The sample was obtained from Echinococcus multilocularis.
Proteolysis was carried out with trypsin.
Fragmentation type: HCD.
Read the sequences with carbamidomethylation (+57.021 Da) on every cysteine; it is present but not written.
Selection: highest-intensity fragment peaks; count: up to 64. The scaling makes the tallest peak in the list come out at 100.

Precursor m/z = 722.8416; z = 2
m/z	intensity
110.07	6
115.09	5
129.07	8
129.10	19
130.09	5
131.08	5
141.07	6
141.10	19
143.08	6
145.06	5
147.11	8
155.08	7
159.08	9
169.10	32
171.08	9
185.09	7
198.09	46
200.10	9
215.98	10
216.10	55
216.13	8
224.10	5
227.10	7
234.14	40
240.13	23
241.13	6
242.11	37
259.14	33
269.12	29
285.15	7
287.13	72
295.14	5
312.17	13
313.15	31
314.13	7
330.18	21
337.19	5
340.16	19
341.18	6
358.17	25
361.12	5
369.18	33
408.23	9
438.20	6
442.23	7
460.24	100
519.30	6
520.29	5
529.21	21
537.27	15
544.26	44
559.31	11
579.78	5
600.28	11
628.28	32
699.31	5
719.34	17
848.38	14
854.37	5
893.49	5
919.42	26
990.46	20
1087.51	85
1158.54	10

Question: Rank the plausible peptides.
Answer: ASGAAPAAECVPESK - confident, 99%

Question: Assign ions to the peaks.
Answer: [(115.09, "int(AA-28)"), (129.07, "int(GA)"), (129.10, "y(1)-18"), (130.09, "y(1)-17"), (131.08, "a(2)"), (141.07, "b(2)-18"), (141.10, "int(AP-28)"), (143.08, "int(AA)"), (145.06, "int(SG)"), (147.11, "y(1)"), (159.08, "b(2)"), (169.10, "int(AP)"), (198.09, "b(3)-18"), (200.10, "int(GAA)"), (216.10, "b(3)"), (216.13, "y(2)-18"), (227.10, "int(PE)"), (234.14, "y(2)"), (240.13, "int(AAP)"), (259.14, "a(4)"), (269.12, "b(4)-18"), (287.13, "b(4)"), (330.18, "a(5)"), (340.16, "b(5)-18"), (358.17, "b(5)"), (361.12, "int(AEC)"), (369.18, "int(PAAE)"), (442.23, "y(4)-18"), (460.24, "y(4)"), (529.21, "int(PAAEC)"), (544.26, "y(10)^2"), (559.31, "y(5)"), (579.78, "y(11)^2"), (628.28, "int(PAAECV)"), (719.34, "y(6)"), (848.38, "y(7)"), (919.42, "y(8)"), (990.46, "y(9)"), (1087.51, "y(10)"), (1158.54, "y(11)")]

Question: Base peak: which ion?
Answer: The ion at m/z 460.24 is y(4), corresponding to the last 4 residues (PESK), charge 1+.